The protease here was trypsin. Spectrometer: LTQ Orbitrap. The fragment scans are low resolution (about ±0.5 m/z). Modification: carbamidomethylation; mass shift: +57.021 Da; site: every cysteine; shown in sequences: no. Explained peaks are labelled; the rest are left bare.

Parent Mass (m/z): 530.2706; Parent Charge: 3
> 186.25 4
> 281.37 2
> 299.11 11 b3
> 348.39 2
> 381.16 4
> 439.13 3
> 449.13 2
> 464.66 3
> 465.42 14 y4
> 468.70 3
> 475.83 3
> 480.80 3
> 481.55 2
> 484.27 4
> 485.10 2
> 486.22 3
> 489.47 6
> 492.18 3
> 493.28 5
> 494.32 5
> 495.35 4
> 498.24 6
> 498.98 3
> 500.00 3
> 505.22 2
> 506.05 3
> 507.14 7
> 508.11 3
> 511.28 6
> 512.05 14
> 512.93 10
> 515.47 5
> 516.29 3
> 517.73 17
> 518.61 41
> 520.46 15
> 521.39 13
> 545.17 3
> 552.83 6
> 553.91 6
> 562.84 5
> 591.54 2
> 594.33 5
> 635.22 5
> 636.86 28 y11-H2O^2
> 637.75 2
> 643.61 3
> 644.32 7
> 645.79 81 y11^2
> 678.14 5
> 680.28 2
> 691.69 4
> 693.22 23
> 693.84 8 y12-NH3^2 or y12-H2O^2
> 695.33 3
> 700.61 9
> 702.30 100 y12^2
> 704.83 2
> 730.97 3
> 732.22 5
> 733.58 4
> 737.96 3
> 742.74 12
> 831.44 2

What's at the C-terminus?
It is arginine (R).

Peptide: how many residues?
Peptide length = 14 residues.

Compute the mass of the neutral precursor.
Take the m/z, subtract 1.00728, multiply what remains by 3, and you get 1587.790 Da.

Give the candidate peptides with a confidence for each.
NALWHTGNTEGQVR[Label:13C(6)]
Confidence: 99%

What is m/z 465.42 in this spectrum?
What appears at m/z 465.42 is y4, namely the last 4 residues (GQVR), charge 1+.